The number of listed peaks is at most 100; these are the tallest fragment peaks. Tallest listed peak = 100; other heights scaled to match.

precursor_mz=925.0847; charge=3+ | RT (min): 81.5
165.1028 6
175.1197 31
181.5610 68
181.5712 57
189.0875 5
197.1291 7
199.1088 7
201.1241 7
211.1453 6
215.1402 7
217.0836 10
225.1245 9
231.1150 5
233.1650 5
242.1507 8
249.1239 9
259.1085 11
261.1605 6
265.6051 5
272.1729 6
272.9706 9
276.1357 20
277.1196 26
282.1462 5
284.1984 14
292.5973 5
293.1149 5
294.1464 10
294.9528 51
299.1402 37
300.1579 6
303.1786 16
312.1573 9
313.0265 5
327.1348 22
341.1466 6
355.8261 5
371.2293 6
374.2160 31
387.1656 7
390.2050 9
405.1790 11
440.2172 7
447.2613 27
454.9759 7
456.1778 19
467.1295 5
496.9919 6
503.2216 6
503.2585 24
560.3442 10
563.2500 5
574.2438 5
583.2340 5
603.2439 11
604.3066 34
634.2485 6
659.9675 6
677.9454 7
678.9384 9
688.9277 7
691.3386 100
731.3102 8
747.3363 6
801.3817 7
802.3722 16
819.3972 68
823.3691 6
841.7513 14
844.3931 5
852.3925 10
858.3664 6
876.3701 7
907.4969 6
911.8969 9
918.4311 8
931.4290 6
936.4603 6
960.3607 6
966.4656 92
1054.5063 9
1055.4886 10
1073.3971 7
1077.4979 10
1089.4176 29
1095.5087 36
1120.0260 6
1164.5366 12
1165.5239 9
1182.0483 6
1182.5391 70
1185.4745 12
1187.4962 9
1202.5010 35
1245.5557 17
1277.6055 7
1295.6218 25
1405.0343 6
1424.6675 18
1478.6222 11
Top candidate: YYEFQNDELFELSEFQSTEAQR - 99%
Mods: none
Molecular formula: C124H173N29O44
Mass error: +4.7 ppm
Intensity explained: 61%
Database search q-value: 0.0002
Protein: Coronin-like protein (CRN1, Q06440)
Location: 302-323
Measured neutral mass: 2772.232 Da
Fragment annotation: y(6)+ 691.3386, y(8)+ 966.4656, y(10)+ 1182.5391, y(7)+ 819.3972, a(2)+ 299.1402, y(9)+ 1095.5087, b(9)+ 1202.5010, y(5)+ 604.3066, y(3)+ 374.2160, y(1)+ 175.1197, b(8)+ 1089.4176, internal EF 277.1196, y(11)+ 1295.6218, y(4)+ 503.2585, b(2)+ 327.1348, internal FQ 276.1357, b(3)+ 456.1778, y(12)+ 1424.6675, y(2)+ 303.1786, y(7)-NH3+ 802.3722, y(10)-H2O+ 1164.5366, b(9)-NH3+ 1185.4745, internal EFQ 405.1790, b(4)+ 603.2439, b(11)+ 1478.6222, internal EF-H2O 259.1085, y(5)-NH3++ 294.1464, internal SE 217.0836, y(9)-H2O+ 1077.4979, internal EF-CO 249.1239, internal ELF 390.2050, y(10)-NH3+ 1165.5239, b(5)+ 731.3102, y(11)-H2O+ 1277.6055, internal EFQ-H2O 387.1656, y(7)-H2O+ 801.3817, internal LS 201.1241, internal LF 261.1605, internal YE 293.1149, internal ST 189.0875, internal LF-CO 233.1650

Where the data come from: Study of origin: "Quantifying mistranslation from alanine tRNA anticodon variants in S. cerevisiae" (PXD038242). The analysed material came from Saccharomyces cerevisiae. Recorded for this sample: material: cells; medium: medium lacking leucine and uracil. Protease for the digest: trypsin. Tandem mass spectra were obtained on Orbitrap Eclipse by means of HCD fragmentation.